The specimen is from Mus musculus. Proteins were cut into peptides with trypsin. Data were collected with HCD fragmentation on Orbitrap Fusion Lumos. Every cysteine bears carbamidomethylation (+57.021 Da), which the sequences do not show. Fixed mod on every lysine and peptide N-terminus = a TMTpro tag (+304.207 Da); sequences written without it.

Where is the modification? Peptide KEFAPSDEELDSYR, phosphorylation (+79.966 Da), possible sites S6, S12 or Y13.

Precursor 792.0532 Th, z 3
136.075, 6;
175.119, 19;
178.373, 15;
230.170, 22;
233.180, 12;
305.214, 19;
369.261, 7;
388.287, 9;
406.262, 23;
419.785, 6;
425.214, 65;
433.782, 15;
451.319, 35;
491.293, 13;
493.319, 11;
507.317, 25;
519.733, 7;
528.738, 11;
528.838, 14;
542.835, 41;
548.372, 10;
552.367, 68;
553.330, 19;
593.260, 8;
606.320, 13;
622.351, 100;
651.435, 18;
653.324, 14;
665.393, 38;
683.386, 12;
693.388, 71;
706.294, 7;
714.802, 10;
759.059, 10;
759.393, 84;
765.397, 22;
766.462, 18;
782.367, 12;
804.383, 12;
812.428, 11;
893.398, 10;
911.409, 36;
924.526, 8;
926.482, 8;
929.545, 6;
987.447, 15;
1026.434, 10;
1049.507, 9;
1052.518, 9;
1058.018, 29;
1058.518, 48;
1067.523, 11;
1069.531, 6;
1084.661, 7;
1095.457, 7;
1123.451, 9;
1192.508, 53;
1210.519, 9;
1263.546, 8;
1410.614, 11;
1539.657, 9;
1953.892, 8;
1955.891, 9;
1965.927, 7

Position of the modification: S6. Written out: KEFAPS[Phospho]DEELDSYR. The site that agrees with y3+ at 425.214, y5+ at 653.324 and y7+ at 911.409 is S6 and not S12. Take y3+ at 425.214, y5+ at 653.324 and y7+ at 911.409: this evidence fits S6 and not Y13.

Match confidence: 99%
Ion assignments:
- immonium Y, 136.075
- y1+, 175.119
- cleaved tag, 305.214
- b1++, 369.261
- y3+, 425.214
- b2++, 433.782
- b3++, 507.317
- b4++, 542.835
- y5+, 653.324
- b7-H3PO4++, 683.386
- prec-H3PO4+++, 759.393
- y6+, 782.367
- b9-H3PO4++, 812.428
- y7-H2O+, 893.398
- y7+, 911.409
- b11-H3PO4++, 926.482
- y8+, 1026.434
- b4+, 1084.661
- y9-H3PO4+, 1095.457
- y10-H3PO4+, 1192.508
- y11-H3PO4+, 1263.546
- y12-H3PO4+, 1410.614
- y13-H3PO4+, 1539.657